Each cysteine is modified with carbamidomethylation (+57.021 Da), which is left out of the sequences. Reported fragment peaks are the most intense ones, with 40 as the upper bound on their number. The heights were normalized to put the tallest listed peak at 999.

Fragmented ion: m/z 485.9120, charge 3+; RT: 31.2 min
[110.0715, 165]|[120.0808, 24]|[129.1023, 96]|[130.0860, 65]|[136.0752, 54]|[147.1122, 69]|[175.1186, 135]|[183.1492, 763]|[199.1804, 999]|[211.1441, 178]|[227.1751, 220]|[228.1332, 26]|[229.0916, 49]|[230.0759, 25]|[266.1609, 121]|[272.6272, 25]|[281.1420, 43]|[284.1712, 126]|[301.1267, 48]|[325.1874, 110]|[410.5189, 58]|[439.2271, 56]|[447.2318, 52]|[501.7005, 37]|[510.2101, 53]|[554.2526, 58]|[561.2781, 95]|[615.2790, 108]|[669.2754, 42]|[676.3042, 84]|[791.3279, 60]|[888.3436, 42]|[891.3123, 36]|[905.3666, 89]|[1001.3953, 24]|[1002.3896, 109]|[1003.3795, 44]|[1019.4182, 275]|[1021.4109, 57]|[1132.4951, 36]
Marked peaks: y1 +K = 147.1122, y2 +H = 284.1712, y3 +Y = 447.2318, y4 +N = 561.2781, y4^2 = 281.1420, y5 +D = 676.3042, y6 +D = 791.3279, y7 +N = 905.3666, y8 +N = 1019.4182, y8^2 = 510.2101, y9 +I = 1132.4951, y10^2 +P = 615.2790, y10^3 = 410.5189, b2 +LL = 227.1751, y1-18 = 129.1023, y1-17 = 130.0860, y2-18 = 266.1609, y4-17^2 = 272.6272, y7-17 = 888.3436, y8-18 = 1001.3953, y8-17 = 1002.3896, y8-17^2 = 501.7005, a2 = 199.1804, LP-28 internal = 183.1492, LP internal = 211.1441, IN internal = 228.1332, NN internal = 229.0916, ND internal = 230.0759, YH internal = 301.1267, PIN internal = 325.1874, PINN internal = 439.2271, PINND internal = 554.2526, immonium H = 110.0715, immonium Y = 136.0752
First choice: LLPINNDDNYHK (confidence 99%)
Error: -0.8 ppm
Bonds covered: 10 of 11
From protein: Partitioning defective 6 homolog beta (PARD6B, Q9BYG5)
Location: 69-80
Observed mass: 1454.714 Da
Order not shown by the fragments: none

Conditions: The sample comes from Homo sapiens. MS2 fragmentation method: HCD.